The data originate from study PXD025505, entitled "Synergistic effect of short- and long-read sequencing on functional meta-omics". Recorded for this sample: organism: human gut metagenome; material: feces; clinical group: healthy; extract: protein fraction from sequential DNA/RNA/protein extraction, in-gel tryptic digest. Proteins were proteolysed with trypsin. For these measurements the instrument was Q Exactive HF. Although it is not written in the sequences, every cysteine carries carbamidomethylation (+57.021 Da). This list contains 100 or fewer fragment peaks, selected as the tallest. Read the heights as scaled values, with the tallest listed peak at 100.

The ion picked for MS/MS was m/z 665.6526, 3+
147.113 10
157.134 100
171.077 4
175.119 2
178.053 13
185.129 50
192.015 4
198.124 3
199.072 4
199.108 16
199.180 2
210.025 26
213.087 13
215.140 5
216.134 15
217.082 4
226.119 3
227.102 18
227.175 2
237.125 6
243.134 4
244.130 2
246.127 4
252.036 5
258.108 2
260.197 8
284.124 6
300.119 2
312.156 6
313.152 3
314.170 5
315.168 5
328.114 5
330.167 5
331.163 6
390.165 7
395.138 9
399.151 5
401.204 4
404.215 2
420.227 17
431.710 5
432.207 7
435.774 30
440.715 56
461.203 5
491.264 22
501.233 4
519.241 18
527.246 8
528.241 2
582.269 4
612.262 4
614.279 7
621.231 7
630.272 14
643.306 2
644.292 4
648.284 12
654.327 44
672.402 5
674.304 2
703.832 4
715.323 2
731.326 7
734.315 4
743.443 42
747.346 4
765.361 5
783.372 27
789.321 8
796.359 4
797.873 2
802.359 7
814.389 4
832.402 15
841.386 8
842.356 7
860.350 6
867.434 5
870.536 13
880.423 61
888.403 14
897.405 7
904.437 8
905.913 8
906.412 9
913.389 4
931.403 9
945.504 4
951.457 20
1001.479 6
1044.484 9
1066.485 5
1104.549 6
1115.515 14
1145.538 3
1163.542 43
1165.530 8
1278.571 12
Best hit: ALESTSKDPDAPEYACIK, very strong, 99%
Modified residues: only the fixed ones
Formula: C85H135N21O32S
Calculated mass: 1993.9303 Da
Backbone bonds with an ion: 16 of 17
Measured neutral mass: 1993.936 Da
Assigned peaks: y1 (147.113) | y2 (260.197) | y3 (420.227) | y4 (491.264) | y5 (654.327) | y6 (783.372) | y7 (880.423) | y7++ (440.715) | y8 (951.457) | y9 (1066.485) | y10 (1163.542) | y10++ (582.269) | y11 (1278.571) | y12++ (703.832) | y13++ (747.346) | y14++ (797.873) | y15++ (841.386) | y16++ (905.913) | b2 (185.129) | b3 (314.170) | b4 (401.204) | b8 (832.402) | b10 (1044.484) | b11 (1115.515) | y6-H2O (765.361) | y7-H2O++ (431.710) | y7-NH3++ (432.207) | y10-H2O (1145.538) | y16-NH3++ (897.405) | b8-H2O (814.389) | a2 (157.134) | internal-SK-H2O (198.124) | internal-ES-H2O (199.072) | internal-PE-CO (199.108) | internal-DP (213.087) | internal-LE-CO (215.140) | internal-SK (216.134) | internal-ES (217.082) | internal-PE (227.102) | internal-LE (243.134) | internal-KD (244.130) | internal-PDA (284.124) | internal-LES-H2O (312.156) | internal-SKD-H2O (313.152) | internal-DPD (328.114) | internal-LES (330.167) | internal-SKD (331.163) | internal-PEY (390.165) | internal-YAC (395.138) | internal-DPDA (399.151) | internal-STSK (404.215) | internal-APEY (461.203) | internal-PEYAC (621.231) | internal-PEYACI (734.315) | y16++ 13C (906.412)